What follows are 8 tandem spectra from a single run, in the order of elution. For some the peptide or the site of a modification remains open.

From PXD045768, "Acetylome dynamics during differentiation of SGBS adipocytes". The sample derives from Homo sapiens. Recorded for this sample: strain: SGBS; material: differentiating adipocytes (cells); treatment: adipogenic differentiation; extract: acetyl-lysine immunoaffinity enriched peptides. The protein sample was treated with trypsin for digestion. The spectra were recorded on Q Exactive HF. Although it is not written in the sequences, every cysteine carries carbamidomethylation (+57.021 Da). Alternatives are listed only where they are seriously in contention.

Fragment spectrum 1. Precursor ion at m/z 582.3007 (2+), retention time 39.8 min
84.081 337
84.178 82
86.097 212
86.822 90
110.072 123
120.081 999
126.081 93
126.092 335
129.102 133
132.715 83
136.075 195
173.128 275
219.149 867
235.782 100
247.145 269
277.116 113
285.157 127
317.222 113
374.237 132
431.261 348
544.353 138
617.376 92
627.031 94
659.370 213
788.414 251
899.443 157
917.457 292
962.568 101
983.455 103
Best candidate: VFEEDIGGK[+42.0106]K [very strong, 98%]
Intensity explained: 78%
Protein: Glycerol-3-phosphate dehydrogenase [NAD(+)], cytoplasmic (GPD1, P21695)
Location: 40-49
Species: Homo sapiens
Interpreted peaks: K-NH3 immonium = 84.08, L/I immonium = 86.10, F immonium = 120.08, K(ac)-NH3 immonium = 126.09, y1-H2O = 129.10, a2 = 219.15, b2 = 247.15, int. FE = 277.12, int. GGK[+42.0106] = 285.16, y2 = 317.22, y3 = 374.24, y4 = 431.26, y5 = 544.35, y6 = 659.37, y7 = 788.41, y8-H2O = 899.44, y8 = 917.46

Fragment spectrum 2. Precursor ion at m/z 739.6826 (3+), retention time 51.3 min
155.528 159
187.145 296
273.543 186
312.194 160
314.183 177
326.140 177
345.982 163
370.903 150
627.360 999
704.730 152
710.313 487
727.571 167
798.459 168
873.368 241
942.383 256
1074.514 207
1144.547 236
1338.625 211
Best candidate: HESENLYSIACDK[+42.0106]PQQVR with an M+1 precursor [weak, 60%]; alternatively other [weak, 40%]
Interpreted peaks: y5^2+ = 314.18, y5 = 627.36, b6 = 710.31, b7 = 873.37, b10 = 1144.55

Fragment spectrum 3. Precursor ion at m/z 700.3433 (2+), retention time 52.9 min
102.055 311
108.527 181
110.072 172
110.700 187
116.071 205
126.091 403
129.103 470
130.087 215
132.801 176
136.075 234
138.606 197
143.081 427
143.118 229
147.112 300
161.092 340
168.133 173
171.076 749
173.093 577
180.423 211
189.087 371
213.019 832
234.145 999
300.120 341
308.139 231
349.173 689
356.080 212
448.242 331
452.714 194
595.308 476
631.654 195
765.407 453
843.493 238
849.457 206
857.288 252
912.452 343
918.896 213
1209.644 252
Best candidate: STEGLM[+15.9949]K[+42.0106]FVDSK [very strong, 99%]
Intensity explained: 56%
Protein: Citrate synthase, mitochondrial (CS, O75390)
Location: 453-464
Species: Homo sapiens
Interpreted peaks: E immonium = 102.06, K(ac)-NH3 immonium = 126.09, y1-H2O = 129.10, y1-NH3 = 130.09, K(ac) immonium = 143.12, y1 = 147.11, a2 = 161.09, b2-H2O = 171.08, b2 = 189.09, y2 = 234.15, b3-H2O = 300.12, y3 = 349.17, y4 = 448.24, y5 = 595.31, y6 = 765.41, y7 = 912.45

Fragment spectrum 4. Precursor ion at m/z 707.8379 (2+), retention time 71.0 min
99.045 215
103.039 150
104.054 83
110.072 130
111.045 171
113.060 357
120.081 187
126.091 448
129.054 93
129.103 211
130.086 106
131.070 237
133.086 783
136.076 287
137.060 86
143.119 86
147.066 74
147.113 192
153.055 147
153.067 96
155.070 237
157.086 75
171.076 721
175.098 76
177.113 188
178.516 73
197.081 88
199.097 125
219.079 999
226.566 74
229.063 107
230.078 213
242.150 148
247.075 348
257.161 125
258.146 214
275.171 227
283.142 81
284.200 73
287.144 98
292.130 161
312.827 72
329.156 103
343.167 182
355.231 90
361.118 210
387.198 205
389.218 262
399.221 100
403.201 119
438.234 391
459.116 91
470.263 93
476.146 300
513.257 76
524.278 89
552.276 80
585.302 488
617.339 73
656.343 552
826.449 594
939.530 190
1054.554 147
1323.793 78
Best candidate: DMNDIK[+42.0106]AFYQK [very strong, 99%]
Intensity explained: 58%
Protein: Annexin A1 (ANXA1, P04083)
Location: 307-317
Species: Homo sapiens
Interpreted peaks: M immonium = 104.05, F immonium = 120.08, K(ac)-NH3 immonium = 126.09, y1-H2O = 129.10, y1-NH3 = 130.09, Y immonium = 136.08, K(ac) immonium = 143.12, y1 = 147.11, a2 = 219.08, b2-H2O = 229.06, int. ND = 230.08, int. K[+42.0106]A = 242.15, b2 = 247.08, y2-H2O = 257.16, y2-NH3 = 258.15, y2 = 275.17, int. YQ = 292.13, int. IK[+42.0106]A = 355.23, b3 = 361.12, int. K[+42.0106]AF = 389.22, int. DIK[+42.0106] = 399.22, y3 = 438.23, b4-NH3 = 459.12, int. DIK[+42.0106]A = 470.26, b4 = 476.15, y4 = 585.30, y5 = 656.34, y6 = 826.45, y7 = 939.53, y8 = 1054.55

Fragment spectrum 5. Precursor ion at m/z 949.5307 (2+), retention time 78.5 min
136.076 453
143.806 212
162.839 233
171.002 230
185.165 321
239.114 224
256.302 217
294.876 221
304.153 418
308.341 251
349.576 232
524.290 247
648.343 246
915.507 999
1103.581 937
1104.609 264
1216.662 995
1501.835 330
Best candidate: VIGQNGILSTPAVSCIIR [weak, 60%]; alternatively other [weak, 40%]
Interpreted peaks: a2 = 185.17, y5 = 648.34, y8 = 915.51, y10 = 1103.58, y11 = 1216.66

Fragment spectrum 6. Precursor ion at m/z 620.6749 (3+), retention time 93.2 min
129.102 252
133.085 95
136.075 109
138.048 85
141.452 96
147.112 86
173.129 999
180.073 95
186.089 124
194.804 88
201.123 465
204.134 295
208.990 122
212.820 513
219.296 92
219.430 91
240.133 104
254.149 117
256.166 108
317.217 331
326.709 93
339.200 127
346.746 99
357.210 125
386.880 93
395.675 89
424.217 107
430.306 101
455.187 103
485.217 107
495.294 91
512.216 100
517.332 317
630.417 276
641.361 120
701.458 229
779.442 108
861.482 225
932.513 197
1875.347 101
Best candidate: TVVGVGQVGMACAISILGK [very strong, 99%]
Intensity explained: 63%
Protein: L-lactate dehydrogenase B chain (LDHB, P07195)
Location: 25-43
Species: Homo sapiens
Interpreted peaks: y1-H2O = 129.10, y1 = 147.11, a2 = 173.13, b2 = 201.12, y2 = 204.13, int. VVG = 256.17, y3 = 317.22, b4-H2O = 339.20, b4 = 357.21, y4 = 430.31, b6-H2O = 495.29, y5 = 517.33, y6 = 630.42, b7 = 641.36, y7 = 701.46, b9-H2O = 779.44, y8 = 861.48, y9 = 932.51

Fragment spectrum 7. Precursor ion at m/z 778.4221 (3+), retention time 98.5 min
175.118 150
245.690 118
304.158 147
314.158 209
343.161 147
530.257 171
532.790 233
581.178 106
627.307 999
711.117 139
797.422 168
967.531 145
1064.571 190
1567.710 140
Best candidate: M[+15.9949]GLVDQLVEPLGPGLK[+42.0106]PPEER with an M+1 precursor [strong, 90%]
Intensity explained: 84%
Protein: Trifunctional enzyme subunit alpha, mitochondrial (HADHA, P40939)
Location: 215-235
Species: Homo sapiens
Interpreted peaks: y1 = 175.12, y2 = 304.16, y5^2+ = 314.16, int. VDQ = 343.16, y4 = 530.26, y9^2+ = 532.79, y5 = 627.31, y6 = 797.42, y8 = 967.53, y9 = 1064.57

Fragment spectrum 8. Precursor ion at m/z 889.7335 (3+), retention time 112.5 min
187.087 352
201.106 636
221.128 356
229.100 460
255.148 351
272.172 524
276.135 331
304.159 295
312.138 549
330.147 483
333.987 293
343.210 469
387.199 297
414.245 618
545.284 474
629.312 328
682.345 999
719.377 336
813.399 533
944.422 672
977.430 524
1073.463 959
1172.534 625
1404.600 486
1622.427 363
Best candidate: SLWPMTFGLACCAVEMMHMAAPR [strong, 90%]
Intensity explained: 66%
Protein: NADH dehydrogenase [ubiquinone] iron-sulfur protein 7, mitochondrial (NDUFS7, O75251)
Location: 78-100
Species: Homo sapiens
Interpreted peaks: int. PM-CO = 201.11, int. PM = 229.10, y2-NH3 = 255.15, y2 = 272.17, int. PMT-H2O = 312.14, int. PMT = 330.15, y3 = 343.21, b3 = 387.20, y4 = 414.25, y5 = 545.28, y6 = 682.35, y8 = 944.42, y9 = 1073.46, y10 = 1172.53